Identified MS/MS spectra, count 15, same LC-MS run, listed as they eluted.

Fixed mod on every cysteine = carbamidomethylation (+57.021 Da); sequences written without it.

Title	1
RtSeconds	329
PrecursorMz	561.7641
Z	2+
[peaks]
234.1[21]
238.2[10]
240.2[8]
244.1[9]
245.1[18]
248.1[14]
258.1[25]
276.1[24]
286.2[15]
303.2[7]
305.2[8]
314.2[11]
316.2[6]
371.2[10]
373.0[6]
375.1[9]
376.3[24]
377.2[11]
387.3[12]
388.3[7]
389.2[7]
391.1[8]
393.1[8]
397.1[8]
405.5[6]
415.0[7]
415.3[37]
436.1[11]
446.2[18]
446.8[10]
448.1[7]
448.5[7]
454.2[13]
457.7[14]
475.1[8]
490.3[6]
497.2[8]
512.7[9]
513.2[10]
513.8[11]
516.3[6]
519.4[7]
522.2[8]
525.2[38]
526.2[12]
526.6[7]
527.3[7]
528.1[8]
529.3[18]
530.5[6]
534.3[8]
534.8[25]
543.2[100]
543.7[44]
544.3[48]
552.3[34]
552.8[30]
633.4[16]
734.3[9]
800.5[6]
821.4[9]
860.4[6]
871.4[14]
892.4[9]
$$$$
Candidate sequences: {"ETASTAGEAASK": "99%"}
Fragment ions: 234.1 y2 | 305.2 y3 | 371.2 b4-H2O | 376.3 y4 | 389.2 b4 | 446.8 y10²⁺ | 490.3 b5 | 543.2 b6-H2O | 552.3 p-H2O²⁺ | 633.4 y7 | 734.3 y8 | 800.5 b9-H2O | 821.4 y9 | 871.4 b10-H2O | 892.4 y10

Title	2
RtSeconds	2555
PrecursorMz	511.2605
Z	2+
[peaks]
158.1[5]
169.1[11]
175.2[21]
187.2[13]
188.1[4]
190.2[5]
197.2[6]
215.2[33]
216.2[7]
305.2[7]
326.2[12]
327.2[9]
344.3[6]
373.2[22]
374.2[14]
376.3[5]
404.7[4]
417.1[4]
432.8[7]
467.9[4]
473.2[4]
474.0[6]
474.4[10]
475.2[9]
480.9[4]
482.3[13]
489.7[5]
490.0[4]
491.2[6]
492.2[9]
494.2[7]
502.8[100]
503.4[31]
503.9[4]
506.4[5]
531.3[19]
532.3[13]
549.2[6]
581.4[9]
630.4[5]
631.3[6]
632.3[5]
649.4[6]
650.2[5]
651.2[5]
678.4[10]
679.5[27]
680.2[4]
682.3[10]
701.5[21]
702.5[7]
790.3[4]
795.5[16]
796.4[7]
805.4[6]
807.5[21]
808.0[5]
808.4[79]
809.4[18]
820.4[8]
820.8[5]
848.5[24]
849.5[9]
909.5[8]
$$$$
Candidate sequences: {"LTEFGTPEK": "99%"}
Fragment ions: 187.2 a2 | 197.2 b2-H2O | 215.2 b2 | 326.2 b3-H2O | 344.3 b3 | 373.2 y3 | 474.4 y4 | 491.2 b4 | 531.3 y5 | 631.3 b6-H2O | 649.4 b6 | 678.4 y6 | 790.3 y7-NH3 | 807.5 y7

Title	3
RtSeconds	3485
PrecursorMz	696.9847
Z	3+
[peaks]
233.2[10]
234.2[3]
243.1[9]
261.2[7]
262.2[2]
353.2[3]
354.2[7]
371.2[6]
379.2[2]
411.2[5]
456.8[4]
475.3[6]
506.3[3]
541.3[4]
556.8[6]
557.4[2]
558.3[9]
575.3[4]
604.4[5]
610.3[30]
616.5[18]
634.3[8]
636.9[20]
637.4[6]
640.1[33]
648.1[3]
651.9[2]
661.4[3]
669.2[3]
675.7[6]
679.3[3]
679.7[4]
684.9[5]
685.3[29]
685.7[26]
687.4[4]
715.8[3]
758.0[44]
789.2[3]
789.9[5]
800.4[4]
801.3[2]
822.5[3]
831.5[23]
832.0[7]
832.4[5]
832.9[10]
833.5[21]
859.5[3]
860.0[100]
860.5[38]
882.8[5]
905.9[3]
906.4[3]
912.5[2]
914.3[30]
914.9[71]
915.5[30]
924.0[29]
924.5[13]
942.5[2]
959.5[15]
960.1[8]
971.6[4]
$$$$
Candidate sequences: {"GNAQGFEICTVNHADGGSVR": "99%"}
Fragment ions: 243.1 b3 | 371.2 b4 | 411.2 b5-NH3 | 475.3 y5 | 506.3 y10²⁺ | 556.8 y11²⁺ | 558.3 b6-NH3 | 575.3 b6 | 616.5 y17³⁺ | 636.9 y12²⁺ | 640.1 y18³⁺ | 661.4 y7 | 758.0 y14²⁺ | 800.4 b8-NH3 | 801.3 b8-NH3 isotope | 831.5 y15²⁺ | 860.0 y16²⁺ | 912.5 y9 | 914.9 y17-H2O²⁺ | 924.0 y17²⁺ | 959.5 y18²⁺ or b9-H2O

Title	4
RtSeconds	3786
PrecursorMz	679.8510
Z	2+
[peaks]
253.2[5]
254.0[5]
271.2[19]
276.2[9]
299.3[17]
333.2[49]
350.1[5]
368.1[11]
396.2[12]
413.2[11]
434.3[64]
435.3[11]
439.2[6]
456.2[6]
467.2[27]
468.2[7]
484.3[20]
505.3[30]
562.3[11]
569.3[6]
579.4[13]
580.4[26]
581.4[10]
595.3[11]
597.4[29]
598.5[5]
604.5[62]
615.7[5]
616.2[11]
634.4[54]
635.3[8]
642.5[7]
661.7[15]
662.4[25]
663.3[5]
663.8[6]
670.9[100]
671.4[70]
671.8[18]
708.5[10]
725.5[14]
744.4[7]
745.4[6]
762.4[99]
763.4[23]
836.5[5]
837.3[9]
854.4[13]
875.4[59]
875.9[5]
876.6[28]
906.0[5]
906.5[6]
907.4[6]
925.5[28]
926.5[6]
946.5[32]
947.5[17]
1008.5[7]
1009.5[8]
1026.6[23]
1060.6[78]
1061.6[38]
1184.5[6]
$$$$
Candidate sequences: {"GAGINALQEATGTR": "99%"}
Fragment ions: 271.2 a4 | 276.2 y2 | 299.3 b4 | 333.2 y3 | 396.2 b5-NH3 | 413.2 b5 | 434.3 y4 | 435.3 y4 isotope | 467.2 b6-NH3 | 468.2 b6-NH3 isotope | 484.3 b6 | 505.3 y5 | 579.4 b7-H2O | 580.4 b7-NH3 | 581.4 b7-NH3 isotope | 597.4 b7 | 598.5 b7 isotope | 634.4 y6 | 635.3 y6 isotope | 642.5 y13-H2O²⁺ | 670.9 p-H2O²⁺ | 725.5 b8 | 744.4 y7-H2O | 762.4 y7 | 763.4 y7 isotope | 836.5 b9-H2O | 854.4 b9 | 875.4 y8 | 907.4 b10-H2O | 925.5 b10 | 926.5 b10 isotope | 946.5 y9 | 947.5 y9 isotope | 1008.5 b11-H2O | 1009.5 b11-NH3 | 1026.6 b11 | 1060.6 y10 | 1061.6 y10 isotope | 1184.5 b13

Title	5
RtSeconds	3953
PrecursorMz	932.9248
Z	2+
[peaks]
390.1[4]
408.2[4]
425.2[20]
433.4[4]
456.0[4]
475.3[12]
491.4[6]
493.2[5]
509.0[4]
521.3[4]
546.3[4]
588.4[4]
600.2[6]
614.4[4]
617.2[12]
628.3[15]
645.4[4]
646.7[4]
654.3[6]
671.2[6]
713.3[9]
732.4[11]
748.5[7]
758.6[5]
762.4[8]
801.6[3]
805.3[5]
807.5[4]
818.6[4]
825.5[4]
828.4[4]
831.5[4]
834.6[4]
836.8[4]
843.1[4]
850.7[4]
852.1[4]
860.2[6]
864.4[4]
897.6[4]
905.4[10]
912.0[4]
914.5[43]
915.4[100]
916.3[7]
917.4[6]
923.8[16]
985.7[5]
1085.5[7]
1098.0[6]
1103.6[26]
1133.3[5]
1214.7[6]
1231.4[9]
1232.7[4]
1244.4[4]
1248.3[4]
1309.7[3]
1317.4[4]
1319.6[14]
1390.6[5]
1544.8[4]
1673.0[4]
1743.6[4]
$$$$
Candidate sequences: {"MMEELQGTNVDAATAQR": "99%"}
Fragment ions: 475.3 y4 | 493.2 a4 | 521.3 b4 | 546.3 y5 | 617.2 y6 | 732.4 y7 | 762.4 b6 | 831.5 y8 | 923.8 p-H2O²⁺ | 1085.5 y11-H2O | 1103.6 y11 | 1133.3 b10 | 1214.7 y12-NH3 | 1231.4 y12 or b11-NH3 | 1319.6 b12 | 1390.6 b13 | 1544.8 b15-H2O

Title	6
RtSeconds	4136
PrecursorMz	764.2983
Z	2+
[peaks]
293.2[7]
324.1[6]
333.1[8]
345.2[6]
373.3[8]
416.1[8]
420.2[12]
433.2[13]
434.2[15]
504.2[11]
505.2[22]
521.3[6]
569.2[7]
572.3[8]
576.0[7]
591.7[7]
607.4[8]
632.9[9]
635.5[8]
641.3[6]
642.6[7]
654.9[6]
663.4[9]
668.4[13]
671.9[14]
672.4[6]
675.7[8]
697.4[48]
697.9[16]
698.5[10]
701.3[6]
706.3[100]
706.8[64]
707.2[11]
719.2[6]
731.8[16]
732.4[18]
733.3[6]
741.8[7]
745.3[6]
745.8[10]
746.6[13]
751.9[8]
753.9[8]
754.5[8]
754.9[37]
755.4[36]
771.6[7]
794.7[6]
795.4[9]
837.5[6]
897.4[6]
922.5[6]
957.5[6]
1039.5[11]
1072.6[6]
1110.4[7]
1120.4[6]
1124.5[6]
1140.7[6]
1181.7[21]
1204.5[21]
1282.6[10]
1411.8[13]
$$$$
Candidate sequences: {"YCCFNDFSTTGR": "90%"}
Fragment ions: 324.1 b2 | 333.1 y3 | 416.1 y4-H2O | 434.2 y4 | 504.2 y5-NH3 | 521.3 y5 | 668.4 y6 | 745.3 b5 | 754.9 p-H2O²⁺ | 897.4 y8 | 1204.5 y10

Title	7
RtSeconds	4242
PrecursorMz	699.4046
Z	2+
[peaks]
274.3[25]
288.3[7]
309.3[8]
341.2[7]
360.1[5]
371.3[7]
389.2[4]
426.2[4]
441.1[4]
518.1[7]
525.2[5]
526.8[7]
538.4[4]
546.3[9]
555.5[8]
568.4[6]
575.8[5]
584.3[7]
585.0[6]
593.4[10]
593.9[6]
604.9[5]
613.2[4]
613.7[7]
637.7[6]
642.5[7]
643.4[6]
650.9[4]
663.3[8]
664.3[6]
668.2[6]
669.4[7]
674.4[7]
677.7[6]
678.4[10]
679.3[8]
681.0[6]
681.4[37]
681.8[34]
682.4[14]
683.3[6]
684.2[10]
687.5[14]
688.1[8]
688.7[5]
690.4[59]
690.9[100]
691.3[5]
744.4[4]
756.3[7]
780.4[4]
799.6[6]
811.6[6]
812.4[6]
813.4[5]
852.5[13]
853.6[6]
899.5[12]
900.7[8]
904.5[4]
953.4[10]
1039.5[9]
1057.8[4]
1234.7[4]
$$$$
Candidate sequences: {"LVQGTSIGSPVALR": "99%"}
Fragment ions: 288.3 y2 | 538.4 y5-NH3 | 568.4 b6-H2O | 593.4 y12²⁺ | 681.4 b7-H2O or y7-H2O | 690.4 p-H2O²⁺ | 756.3 b8 | 812.4 y8 | 899.5 y9 | 900.7 y9 isotope | 1039.5 b11

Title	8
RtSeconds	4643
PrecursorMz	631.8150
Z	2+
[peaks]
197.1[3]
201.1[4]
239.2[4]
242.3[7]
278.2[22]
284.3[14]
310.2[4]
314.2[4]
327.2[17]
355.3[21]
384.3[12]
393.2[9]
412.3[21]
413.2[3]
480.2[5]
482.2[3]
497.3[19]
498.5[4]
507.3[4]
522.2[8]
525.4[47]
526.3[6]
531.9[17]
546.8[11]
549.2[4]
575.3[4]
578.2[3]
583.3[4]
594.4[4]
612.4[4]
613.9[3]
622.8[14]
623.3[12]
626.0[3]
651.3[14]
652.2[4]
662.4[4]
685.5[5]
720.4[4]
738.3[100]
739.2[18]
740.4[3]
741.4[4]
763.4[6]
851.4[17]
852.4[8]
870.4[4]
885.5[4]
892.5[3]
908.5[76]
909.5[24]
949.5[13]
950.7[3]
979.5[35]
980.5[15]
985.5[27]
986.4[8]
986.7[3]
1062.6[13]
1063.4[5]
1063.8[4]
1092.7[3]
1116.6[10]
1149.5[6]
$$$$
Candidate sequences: {"LGLAGISEEDMK": "99%"}
Fragment ions: 278.2 y2 | 284.3 b3 | 327.2 a4 | 355.3 b4 | 384.3 a5 | 393.2 y3 | 412.3 b5 | 413.2 b5 isotope | 497.3 a6 | 507.3 b6-H2O | 522.2 y4 | 525.4 b6 | 526.3 b6 isotope | 546.8 y10²⁺ | 575.3 y11²⁺ | 594.4 b7-H2O | 612.4 b7 | 622.8 p-H2O²⁺ | 651.3 y5 | 652.2 y5 isotope | 720.4 y6-H2O | 738.3 y6 | 739.2 y6 isotope | 741.4 b8 | 851.4 y7 | 870.4 b9 | 908.5 y8 | 909.5 y8 isotope | 979.5 y9 | 980.5 y9 isotope | 985.5 b10 | 986.4 b10 isotope | 1116.6 b11 | 1149.5 y11

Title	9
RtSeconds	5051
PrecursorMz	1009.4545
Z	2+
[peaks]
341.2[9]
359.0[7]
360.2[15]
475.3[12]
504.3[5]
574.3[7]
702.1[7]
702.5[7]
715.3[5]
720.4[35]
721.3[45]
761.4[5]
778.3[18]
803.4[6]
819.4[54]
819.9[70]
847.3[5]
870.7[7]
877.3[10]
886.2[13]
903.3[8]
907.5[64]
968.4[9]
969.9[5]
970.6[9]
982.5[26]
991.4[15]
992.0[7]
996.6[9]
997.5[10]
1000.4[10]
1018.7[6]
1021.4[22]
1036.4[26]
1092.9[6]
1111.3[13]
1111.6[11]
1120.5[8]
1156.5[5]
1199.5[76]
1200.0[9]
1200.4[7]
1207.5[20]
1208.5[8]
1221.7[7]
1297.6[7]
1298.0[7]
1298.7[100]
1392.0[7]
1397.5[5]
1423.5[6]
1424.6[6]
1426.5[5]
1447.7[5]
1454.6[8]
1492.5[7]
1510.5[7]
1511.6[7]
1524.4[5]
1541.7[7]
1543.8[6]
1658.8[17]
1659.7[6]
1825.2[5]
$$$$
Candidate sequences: {"YTDPSGVVYEGEFVDGQR": "99%"}
Fragment ions: 360.2 y3 | 475.3 y4 | 574.3 y5 | 702.5 b7-H2O | 720.4 b7 | 721.3 y6 | 819.4 b8 | 819.9 y15²⁺ | 877.3 y16²⁺ | 907.5 y8 | 982.5 b9 | 1000.4 p-H2O²⁺ | 1036.4 y9 | 1111.3 b10 | 1199.5 y10 | 1297.6 b12 | 1298.7 y11 | 1426.5 b13-H2O | 1454.6 y13 | 1541.7 y14 | 1543.8 b14 | 1658.8 b15 | 1659.7 b15 isotope

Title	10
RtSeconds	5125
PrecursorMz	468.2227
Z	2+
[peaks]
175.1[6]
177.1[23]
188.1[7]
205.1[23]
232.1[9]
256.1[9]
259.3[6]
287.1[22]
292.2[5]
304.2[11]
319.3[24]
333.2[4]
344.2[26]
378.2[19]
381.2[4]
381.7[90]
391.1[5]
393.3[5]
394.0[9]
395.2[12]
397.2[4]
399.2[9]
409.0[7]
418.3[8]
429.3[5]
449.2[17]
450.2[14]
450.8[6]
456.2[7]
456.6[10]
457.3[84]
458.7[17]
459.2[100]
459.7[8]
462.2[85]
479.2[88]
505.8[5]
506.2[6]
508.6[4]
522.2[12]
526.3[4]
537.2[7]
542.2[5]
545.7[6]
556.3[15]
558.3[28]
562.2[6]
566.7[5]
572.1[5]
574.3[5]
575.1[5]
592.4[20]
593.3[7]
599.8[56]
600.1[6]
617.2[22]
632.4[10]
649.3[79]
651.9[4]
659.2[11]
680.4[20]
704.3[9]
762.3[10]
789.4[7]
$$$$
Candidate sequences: {"(ac)-MLGLCSGR": "99%"}
Fragment ions: 175.1 y1 | 232.1 y2 | 259.3 a2 | 287.1 b2 | 319.3 y3 | 344.2 b3 | 381.7 y7²⁺ | 429.3 a4 | 457.3 b4 | 459.2 p-H2O²⁺ | 462.2 y4-NH3 | 479.2 y4 | 574.3 y5-H2O | 592.4 y5 | 593.3 y5 isotope | 617.2 b5 | 649.3 y6 | 704.3 b6 | 762.3 y7

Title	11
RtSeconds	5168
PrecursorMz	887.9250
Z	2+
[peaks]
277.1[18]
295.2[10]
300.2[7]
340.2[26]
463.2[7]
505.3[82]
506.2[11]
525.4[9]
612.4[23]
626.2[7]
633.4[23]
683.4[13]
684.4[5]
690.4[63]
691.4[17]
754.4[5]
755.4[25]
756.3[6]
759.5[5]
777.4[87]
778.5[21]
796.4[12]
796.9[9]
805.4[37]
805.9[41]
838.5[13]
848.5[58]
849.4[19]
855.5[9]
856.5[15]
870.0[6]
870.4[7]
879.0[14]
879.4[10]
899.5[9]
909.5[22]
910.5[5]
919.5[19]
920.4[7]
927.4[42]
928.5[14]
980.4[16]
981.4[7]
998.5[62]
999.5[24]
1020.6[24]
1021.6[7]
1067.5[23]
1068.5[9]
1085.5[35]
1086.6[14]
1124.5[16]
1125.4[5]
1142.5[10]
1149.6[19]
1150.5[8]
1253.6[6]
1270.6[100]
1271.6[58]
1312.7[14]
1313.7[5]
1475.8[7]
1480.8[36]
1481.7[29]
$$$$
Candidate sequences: {"VAEYYETAASGKPIEF": "99%"}
Fragment ions: 277.1 y2-H2O | 295.2 y2 | 300.2 b3 | 463.2 b4 | 505.3 y4 | 506.2 y4 isotope | 626.2 b5 | 633.4 y5 | 690.4 y6 | 691.4 y6 isotope | 755.4 b6 | 756.3 b6 isotope | 759.5 y7-H2O | 777.4 y7 | 778.5 y7 isotope | 805.4 b15²⁺ | 838.5 b7-H2O or y15²⁺ | 848.5 y8 | 849.4 y8 isotope | 856.5 b7 | 879.0 p-H2O²⁺ | 909.5 b8-H2O | 910.5 b8-H2O isotope | 919.5 y9 | 920.4 y9 isotope | 927.4 b8 | 928.5 b8 isotope | 980.4 b9-H2O | 981.4 b9-H2O isotope | 998.5 b9 | 999.5 b9 isotope | 1020.6 y10 | 1021.6 y10 isotope | 1067.5 b10-H2O | 1068.5 b10-H2O isotope | 1085.5 b10 | 1086.6 b10 isotope | 1124.5 b11-H2O | 1125.4 b11-H2O isotope | 1142.5 b11 | 1149.6 y11 | 1150.5 y11 isotope | 1253.6 b12-NH3 | 1270.6 b12 | 1271.6 b12 isotope | 1312.7 y12 | 1313.7 y12 isotope | 1475.8 y13 | 1480.8 b14 | 1481.7 b14 isotope

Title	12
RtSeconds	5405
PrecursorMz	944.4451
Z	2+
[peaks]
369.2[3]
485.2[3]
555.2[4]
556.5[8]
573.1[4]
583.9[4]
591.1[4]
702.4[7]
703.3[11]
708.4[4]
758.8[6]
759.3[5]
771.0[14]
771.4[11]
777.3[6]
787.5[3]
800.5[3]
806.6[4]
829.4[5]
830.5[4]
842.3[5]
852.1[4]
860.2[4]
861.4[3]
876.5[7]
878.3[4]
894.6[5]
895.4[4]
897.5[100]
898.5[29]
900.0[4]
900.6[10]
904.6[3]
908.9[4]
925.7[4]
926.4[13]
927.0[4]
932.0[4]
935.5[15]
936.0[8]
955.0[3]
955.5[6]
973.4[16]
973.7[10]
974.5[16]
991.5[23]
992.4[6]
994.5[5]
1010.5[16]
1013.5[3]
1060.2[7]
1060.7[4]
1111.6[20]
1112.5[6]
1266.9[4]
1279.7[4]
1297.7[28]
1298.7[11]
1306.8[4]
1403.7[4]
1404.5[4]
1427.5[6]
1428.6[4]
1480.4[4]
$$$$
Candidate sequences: {"TEQTMWTLPEDAGPGVR": "99%"}
Fragment ions: 485.2 y5 | 591.1 b5 | 759.3 b6-H2O | 777.3 b6 | 800.5 y8 | 829.4 y15²⁺ | 878.3 b7 | 897.5 y9 | 898.5 y9 isotope | 935.5 p-H2O²⁺ | 973.4 b8-H2O | 991.5 b8 | 992.4 b8 isotope | 1010.5 y10 | 1111.6 y11 | 1112.5 y11 isotope | 1279.7 y12-H2O | 1297.7 y12 | 1298.7 y12 isotope | 1403.7 b12

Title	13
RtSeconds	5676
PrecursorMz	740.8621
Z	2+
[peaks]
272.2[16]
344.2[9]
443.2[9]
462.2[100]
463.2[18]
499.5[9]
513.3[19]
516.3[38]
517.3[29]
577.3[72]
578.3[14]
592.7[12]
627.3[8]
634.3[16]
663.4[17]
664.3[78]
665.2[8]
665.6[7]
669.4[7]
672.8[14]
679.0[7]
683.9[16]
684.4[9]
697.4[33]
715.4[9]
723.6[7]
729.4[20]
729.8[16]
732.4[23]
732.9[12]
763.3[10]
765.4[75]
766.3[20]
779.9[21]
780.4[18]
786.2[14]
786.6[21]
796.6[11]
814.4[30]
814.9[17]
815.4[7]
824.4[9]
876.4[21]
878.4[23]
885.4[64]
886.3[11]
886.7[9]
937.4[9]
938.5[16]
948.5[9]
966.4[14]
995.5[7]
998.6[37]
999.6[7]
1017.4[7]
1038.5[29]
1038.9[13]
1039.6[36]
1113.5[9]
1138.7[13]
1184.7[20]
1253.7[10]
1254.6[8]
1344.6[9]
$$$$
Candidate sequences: {"TLEVTNCFPFPR": "90%"}
Fragment ions: 272.2 y2 | 344.2 b3 | 443.2 b4 | 516.3 y4 | 663.4 y5 | 937.4 y7 | 948.5 b8-NH3 | 1038.5 y8

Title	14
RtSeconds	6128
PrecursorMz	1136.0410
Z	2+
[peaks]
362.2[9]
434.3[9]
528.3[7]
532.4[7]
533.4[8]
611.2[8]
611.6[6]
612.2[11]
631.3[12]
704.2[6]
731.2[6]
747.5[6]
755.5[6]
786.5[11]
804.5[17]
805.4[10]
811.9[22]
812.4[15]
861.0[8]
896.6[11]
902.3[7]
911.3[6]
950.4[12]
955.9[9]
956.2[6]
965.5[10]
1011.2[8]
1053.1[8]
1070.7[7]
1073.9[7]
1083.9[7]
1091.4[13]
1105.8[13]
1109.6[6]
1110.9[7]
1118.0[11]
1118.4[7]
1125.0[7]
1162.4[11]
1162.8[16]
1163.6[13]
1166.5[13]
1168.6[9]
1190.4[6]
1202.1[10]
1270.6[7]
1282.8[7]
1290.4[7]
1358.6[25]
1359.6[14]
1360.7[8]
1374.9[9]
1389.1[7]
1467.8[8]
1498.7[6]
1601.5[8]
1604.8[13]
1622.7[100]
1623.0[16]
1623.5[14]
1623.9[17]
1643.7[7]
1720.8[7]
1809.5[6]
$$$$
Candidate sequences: {"FLTTGEPM(ox)SEGGLMGTLVDTAK": "90%"}
Fragment ions: 362.2 b3 | 434.3 y4 | 533.4 y5 | 631.3 b6-H2O | 747.5 y7 | 786.5 y8-H2O | 804.5 y8 | 805.4 y8 isotope | 811.9 y16²⁺ | 955.9 y19²⁺ | 1091.4 b10-H2O | 1105.8 y11 | 1109.6 b10 | 1162.8 y12 | 1163.6 y12 isotope | 1166.5 b11 | 1467.8 b14 | 1604.8 y16-H2O | 1622.7 y16 | 1720.8 b17-H2O

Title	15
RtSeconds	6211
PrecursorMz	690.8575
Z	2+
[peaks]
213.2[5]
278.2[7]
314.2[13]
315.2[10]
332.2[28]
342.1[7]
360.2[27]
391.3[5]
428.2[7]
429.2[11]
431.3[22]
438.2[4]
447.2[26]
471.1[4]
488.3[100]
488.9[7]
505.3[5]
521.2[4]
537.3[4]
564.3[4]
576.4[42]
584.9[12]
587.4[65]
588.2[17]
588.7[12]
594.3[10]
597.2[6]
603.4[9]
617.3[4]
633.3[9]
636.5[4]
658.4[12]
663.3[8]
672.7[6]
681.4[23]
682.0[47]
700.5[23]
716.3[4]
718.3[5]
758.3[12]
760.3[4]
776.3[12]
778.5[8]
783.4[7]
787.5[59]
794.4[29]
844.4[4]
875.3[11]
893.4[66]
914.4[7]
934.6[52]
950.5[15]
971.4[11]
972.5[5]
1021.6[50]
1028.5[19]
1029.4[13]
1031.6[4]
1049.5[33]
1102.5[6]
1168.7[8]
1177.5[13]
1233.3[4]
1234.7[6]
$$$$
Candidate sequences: {"DPFSFSLVGVQGK": "99%"}
Fragment ions: 213.2 b2 | 314.2 y3-H2O | 332.2 y3 or a3 | 342.1 b3-H2O | 360.2 b3 | 429.2 b4-H2O | 431.3 y4 | 447.2 b4 | 488.3 y5 | 584.9 y11²⁺ | 587.4 y6 | 588.2 y6 isotope | 594.3 b5 | 633.3 y12²⁺ | 663.3 b6-H2O | 681.4 b6 | 682.0 p-H2O²⁺ | 700.5 y7 | 776.3 b7-H2O | 787.5 y8 | 794.4 b7 | 875.3 b8-H2O | 893.4 b8 | 934.6 y9 | 950.5 b9 | 1021.6 y10 | 1031.6 b10-H2O | 1049.5 b10 | 1168.7 y11 | 1177.5 b11 | 1234.7 b12

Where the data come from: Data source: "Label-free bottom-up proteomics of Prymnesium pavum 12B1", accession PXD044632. Species of origin: Prymnesium parvum. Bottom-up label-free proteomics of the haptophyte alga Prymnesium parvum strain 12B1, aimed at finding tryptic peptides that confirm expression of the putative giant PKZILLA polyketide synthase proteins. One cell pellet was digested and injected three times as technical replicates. The protease used was trypsin. Mass spectrometer: Orbitrap Fusion. Fragmentation method: CID. The fragment scans are low resolution (about ±0.5 m/z).